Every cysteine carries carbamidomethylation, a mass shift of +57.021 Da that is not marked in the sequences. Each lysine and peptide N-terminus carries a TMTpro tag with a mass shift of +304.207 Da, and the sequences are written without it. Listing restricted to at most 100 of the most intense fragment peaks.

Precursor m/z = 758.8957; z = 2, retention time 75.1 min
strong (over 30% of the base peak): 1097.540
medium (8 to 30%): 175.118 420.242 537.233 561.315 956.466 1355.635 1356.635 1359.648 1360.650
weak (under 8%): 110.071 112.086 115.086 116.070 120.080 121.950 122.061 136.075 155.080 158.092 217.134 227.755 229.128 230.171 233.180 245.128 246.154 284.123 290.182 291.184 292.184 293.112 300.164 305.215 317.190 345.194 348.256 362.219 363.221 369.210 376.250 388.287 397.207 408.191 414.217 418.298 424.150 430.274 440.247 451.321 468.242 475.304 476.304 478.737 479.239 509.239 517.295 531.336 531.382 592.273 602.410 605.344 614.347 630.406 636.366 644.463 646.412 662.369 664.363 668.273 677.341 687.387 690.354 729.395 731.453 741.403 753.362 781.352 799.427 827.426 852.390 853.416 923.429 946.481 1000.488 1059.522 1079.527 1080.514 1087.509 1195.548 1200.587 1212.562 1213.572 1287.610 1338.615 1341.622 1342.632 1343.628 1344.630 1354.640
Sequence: DPFYEMLAAR
Confidence: 99%
Other contenders: none in contention
Elemental formula: C63[13C]7H106N14[15N]2O19S; Calculated monoisotopic mass: 1515.7716 Da; Precursor error: +3.4 ppm; Matched intensity: 57%; Bond coverage: 9 of 9; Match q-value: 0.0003; Stretches of unproven order: none
Annotation: imm R-NH3 = 112.09; imm F = 120.08; imm Y = 136.08; y1-NH3 = 158.09; y1 = 175.12; PF-CO internal = 217.13; y2-NH3 = 229.13; PF internal = 245.13; y2 = 246.15; YE internal = 293.11; y3-NH3 = 300.16; tag ion = 305.22; y3 = 317.19; PFY internal = 408.19; b1 = 420.24; YEM internal = 424.15; y4 = 430.27; b2 = 517.30; PFYE internal = 537.23; y5 = 561.32; a3 = 636.37; b3 = 664.36; PFYEM internal = 668.27; y6 = 690.35; PFYEML internal = 781.35; a4 = 799.43; b4 = 827.43; y7 = 853.42; b5 = 956.47; y8 = 1000.49; y9-H2O = 1079.53; y9-NH3 = 1080.51; b6 = 1087.51; y9 = 1097.54; b7 = 1200.59

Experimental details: This one is from Homo sapiens. Conditions of this sample: material: cells. For digestion, trypsin was used. Precursor fragmentation: HCD.